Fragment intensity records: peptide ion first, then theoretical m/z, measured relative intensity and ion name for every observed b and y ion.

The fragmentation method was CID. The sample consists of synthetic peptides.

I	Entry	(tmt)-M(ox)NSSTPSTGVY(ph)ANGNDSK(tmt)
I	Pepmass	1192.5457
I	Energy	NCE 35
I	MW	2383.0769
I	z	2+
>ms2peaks
376.28[14] = y1
463.31[100] = y2
491.25[7] = b2
578.33[14] = y3
665.31[20] = b4
667.30[4] = y10^2+
717.83[5] = y11^2+
749.40[14] = y5
766.36[80] = b5
809.87[20] = y13^2+
860.39[3] = y14^2+
863.44[23] = y6
934.48[38] = y7
950.45[21] = b7
1004.45[13] = y17^2+
1051.49[17] = b8
1108.51[28] = b9
1177.51[30] = y8
1207.58[19] = b10
1276.58[7] = y9
1333.60[13] = y10
1434.65[7] = y11
1521.65[21] = b12
1618.73[61] = y13
1635.69[5] = b13
1719.78[13] = y14
1806.81[11] = y15
1893.84[12] = y16
1921.78[22] = b16
//

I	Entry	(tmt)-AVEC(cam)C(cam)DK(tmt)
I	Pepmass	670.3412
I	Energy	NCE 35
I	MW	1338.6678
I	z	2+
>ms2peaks
301.21[22] = b1
376.28[79] = y1
400.28[17] = b2
406.19[1] = y4^2+
491.30[4] = y2
529.32[31] = b3
651.33[11] = y3
689.35[4] = b4
811.36[38] = y4
849.38[5] = b5
940.41[32] = y5
964.41[100] = b6
1039.47[28] = y6
//

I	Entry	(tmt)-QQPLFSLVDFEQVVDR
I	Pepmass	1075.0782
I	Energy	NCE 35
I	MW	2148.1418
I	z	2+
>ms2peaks
358.23[20] = b1
389.21[2] = y3
486.29[43] = b2
488.28[3] = y4
583.34[4] = b3
616.34[15] = y5
696.42[16] = b4
727.37[1] = y12^2+
745.38[4] = y6
843.49[26] = b5
892.45[100] = y7
896.47[1] = y15^2+
930.52[16] = b6
1007.48[20] = y8
1043.61[19] = b7
1106.55[14] = y9
1142.68[19] = b8
1219.63[11] = y10
1257.70[78] = b9
1306.66[28] = y11
1404.77[6] = b10
1453.73[17] = y12
1533.82[17] = b11
1566.82[3] = y13
1661.87[4] = b12
1663.87[70] = y14
1760.94[4] = b13
1791.93[9] = y15
1860.01[1] = b14
1975.04[26] = b15
//